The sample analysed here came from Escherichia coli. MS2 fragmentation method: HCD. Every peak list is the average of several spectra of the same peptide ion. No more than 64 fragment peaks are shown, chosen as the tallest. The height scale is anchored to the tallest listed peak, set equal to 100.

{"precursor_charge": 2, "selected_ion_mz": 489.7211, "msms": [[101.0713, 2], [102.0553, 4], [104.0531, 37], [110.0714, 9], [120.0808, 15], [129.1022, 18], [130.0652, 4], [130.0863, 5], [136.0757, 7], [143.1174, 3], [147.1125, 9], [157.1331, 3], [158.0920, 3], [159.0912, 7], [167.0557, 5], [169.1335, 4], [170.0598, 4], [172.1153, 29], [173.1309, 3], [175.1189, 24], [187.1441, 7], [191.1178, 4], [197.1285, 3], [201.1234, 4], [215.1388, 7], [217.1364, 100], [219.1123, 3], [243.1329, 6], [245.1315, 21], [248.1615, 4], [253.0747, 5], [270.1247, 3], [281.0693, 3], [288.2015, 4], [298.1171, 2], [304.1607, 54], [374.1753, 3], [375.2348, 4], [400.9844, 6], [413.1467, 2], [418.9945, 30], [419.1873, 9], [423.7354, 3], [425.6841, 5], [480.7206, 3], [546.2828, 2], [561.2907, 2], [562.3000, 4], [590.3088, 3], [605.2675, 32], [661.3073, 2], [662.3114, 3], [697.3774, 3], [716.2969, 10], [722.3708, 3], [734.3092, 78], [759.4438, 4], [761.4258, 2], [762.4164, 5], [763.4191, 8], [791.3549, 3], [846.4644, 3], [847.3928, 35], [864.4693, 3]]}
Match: MLEWDER
How sure: very high, 99%
PTMs: none
Monoisotopic mass: 977.4277 Da
Explained intensity: 62%
Protein match: Probable acetyl-CoA acetyltransferase (yqeF, Q46939)
Identified fragments:
| m/z | ion |
|---|---|
| 175.1189 | y1 |
| 304.1607 | y2 |
| 419.1873 | y3 |
| 605.2675 | y4 |
| 734.3092 | y5 |
| 847.3928 | y6 |
| 245.1315 | b2 |
| 374.1753 | b3 |
| 158.0920 | y1-NH3 |
| 716.2969 | y5-H2O |
| 217.1364 | a2 |
| 215.1388 | int LE-CO |
| 243.1329 | int LE |
| 102.0553 | immonium E |
| 104.0531 | immonium M |
| 159.0912 | immonium W |